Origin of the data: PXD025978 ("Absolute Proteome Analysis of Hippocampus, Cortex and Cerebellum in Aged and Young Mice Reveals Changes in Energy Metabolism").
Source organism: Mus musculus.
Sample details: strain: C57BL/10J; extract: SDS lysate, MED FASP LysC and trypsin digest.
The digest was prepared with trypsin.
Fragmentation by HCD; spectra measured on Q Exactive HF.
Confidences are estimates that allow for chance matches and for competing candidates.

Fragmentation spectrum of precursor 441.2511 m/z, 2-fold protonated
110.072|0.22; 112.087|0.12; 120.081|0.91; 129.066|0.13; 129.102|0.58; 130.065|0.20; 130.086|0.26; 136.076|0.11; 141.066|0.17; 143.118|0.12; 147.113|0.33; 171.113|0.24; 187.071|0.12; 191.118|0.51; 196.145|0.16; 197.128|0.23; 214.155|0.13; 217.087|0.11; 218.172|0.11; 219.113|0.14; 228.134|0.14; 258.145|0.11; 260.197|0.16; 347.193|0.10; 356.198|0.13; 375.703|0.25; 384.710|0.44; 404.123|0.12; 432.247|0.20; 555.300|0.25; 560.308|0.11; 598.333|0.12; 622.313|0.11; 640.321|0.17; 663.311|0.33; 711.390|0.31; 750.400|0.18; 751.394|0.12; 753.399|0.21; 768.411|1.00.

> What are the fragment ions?
y1 at 147.113, y4 at 555.300, y6 at 711.390, y6++ at 356.198, y7 at 768.411, y7++ at 384.710, b2 at 171.113, b3 at 228.134, b6 at 598.333, y1-H2O at 129.102, y1-NH3 at 130.086, y6-H2O++ at 347.193, y7-H2O at 750.400, y7-H2O++ at 375.703, a2 at 143.118, precursor-H2O++ at 432.247, imm. H at 110.072, imm. R-NH3 at 112.087

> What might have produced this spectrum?
LGGVDRHK
Certainty: very strong
Competing matches: nothing close

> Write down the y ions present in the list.
y1, y4, y6 and y7.